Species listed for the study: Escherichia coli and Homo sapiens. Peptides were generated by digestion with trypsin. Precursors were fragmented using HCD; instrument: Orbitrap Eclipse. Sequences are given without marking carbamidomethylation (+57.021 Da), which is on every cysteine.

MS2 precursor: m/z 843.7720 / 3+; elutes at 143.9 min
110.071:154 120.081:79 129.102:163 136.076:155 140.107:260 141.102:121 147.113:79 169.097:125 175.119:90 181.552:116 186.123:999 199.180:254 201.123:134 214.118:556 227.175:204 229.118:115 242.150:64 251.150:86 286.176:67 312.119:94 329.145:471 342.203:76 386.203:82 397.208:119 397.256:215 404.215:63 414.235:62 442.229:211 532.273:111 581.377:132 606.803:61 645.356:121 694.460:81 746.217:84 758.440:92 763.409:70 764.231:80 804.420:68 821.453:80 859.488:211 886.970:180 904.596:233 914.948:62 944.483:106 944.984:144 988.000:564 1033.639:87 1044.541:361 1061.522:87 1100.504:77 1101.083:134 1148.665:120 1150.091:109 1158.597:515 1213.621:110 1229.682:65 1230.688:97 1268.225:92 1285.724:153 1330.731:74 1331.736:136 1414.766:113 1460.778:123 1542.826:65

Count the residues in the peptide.
21 amino acid residues.

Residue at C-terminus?
K = lysine.

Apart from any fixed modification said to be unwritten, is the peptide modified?
The answer is yes: propionylation on K18.

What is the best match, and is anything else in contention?
NVDLLSDMVQEHDEPILK[+56.0262]HLK [90%]

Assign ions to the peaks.
* 186.123 = a2
* 988.000 = y16²⁺
* 214.118 = b2
* 1158.597 = y19²⁺
* 329.145 = b3
* 1044.541 = y17²⁺
* 199.180 = LL-CO internal
* 904.596 = y7
* 397.256 = y3
* 442.229 = b4
* 227.175 = LL internal
* 886.970 = y14²⁺
* 129.102 = y1-H2O
* 110.071 = immonium H
* 1285.724 = y10
* 944.984 = y15²⁺+i
* 201.123 = LS internal
* 1101.083 = y18²⁺
* 581.377 = y4
* 1148.665 = y9
* 229.118 = DL internal
* 1414.766 = y11
* 1150.091 = y19-NH3²⁺
* 944.483 = y15²⁺
* 312.119 = b3-NH3
* 1033.639 = y8
* 251.150 = HL internal
* 694.460 = y5
* 821.453 = y13²⁺
* 147.113 = y1
* 342.203 = DLL internal
* 763.409 = y12-NH3²⁺
* 1542.826 = y12
* 414.235 = a4

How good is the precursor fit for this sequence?
Theoretical m/z = 843.7721, thus error = -0.1 ppm.

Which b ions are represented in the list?
b2, b3 and b4.

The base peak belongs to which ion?
The annotation at m/z 186.123 is a2, which stands for the first 2 residues (NV), charge 1+, minus CO.